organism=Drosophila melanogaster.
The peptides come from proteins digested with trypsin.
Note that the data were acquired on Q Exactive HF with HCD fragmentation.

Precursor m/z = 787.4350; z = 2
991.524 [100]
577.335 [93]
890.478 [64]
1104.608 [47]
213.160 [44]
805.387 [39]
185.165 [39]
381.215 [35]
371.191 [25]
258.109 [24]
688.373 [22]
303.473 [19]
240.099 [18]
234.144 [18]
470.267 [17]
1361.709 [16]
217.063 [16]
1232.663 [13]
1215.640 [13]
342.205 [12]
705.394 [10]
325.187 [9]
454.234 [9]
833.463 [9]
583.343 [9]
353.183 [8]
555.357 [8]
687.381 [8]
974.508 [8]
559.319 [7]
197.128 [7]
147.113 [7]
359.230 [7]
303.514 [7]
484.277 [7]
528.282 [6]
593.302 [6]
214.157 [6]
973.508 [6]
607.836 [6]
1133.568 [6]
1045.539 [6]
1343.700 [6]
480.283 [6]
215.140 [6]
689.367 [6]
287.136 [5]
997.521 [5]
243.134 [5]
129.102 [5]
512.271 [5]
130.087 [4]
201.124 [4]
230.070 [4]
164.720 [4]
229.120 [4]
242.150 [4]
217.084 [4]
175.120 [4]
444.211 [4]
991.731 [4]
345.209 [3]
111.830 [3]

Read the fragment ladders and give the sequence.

The neutral mass of the precursor (m/z 787.4350, 2+) is 1572.855 Da.

y series, read from the C-terminus, starting from water plus a proton (19.018):
y1 147.113: +128.095 = K
y2 234.144: +87.031 = S
y3 381.215: +147.071 = F
y4 480.283: +99.068 = V
y5 577.335: +97.052 = P
y6 705.394: +128.059 = Q
y7 833.463: +128.069 = Q
y8 890.478: +57.015 = G
y9 991.524: +101.046 = T
y10 1104.608: +113.084 = L/I
y11 1232.663: +128.055 = Q
y12 1361.709: +129.046 = E
What is left from the last y ion to MH+: 212.15 = a gap (could be L/I + V, in either order)

b ladder, read from the N-terminal end, beginning with a proton (1.007):
b2 213.160: +212.153 = a gap (could be L/I + V, in either order)
b3 342.205: +129.045 = E
b4 470.267: +128.062 = Q
b5 583.343: +113.076 = L/I
b ion 997.521: +414.178 = a gap of unknown composition

These singly charged ions give only part of the sequence: <gap 212.153>EQLTGQQPVFSK. Mass does not tell L from I, so L stands for either.

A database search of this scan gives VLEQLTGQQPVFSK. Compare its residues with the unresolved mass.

212.153: VL, 212.152 by calculation
The whole peptide comes to 1572.851 Da, against 1572.855 measured.

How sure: 99%
Annotation:
m/z 147.113: y1
m/z 234.144: y2
m/z 381.215: y3
m/z 480.283: y4
m/z 577.335: y5
m/z 705.394: y6
m/z 833.463: y7
m/z 890.478: y8
m/z 991.524: y9
m/z 1104.608: y10
m/z 1232.663: y11
m/z 1361.709: y12
m/z 213.160: b2
m/z 342.205: b3
m/z 470.267: b4
m/z 583.343: b5
m/z 997.521: b9
m/z 129.102: y1-H2O
m/z 130.087: y1-NH3
m/z 559.319: y5-H2O
m/z 687.381: y6-H2O
m/z 688.373: y6-NH3
m/z 973.508: y9-H2O
m/z 974.508: y9-NH3
m/z 1215.640: y11-NH3
m/z 607.836: y11-H2O^2
m/z 1343.700: y12-H2O
m/z 185.165: a2
m/z 197.128: internal-PV
m/z 214.157: internal-QL-CO
m/z 215.140: internal-LT
m/z 240.099: internal-EQ-H2O
m/z 242.150: internal-QL
m/z 243.134: internal-LE
m/z 258.109: internal-EQ
m/z 287.136: internal-TGQ
m/z 325.187: internal-QPV
m/z 353.183: internal-LEQ-H2O
m/z 371.191: internal-LEQ
m/z 484.277: internal-LEQL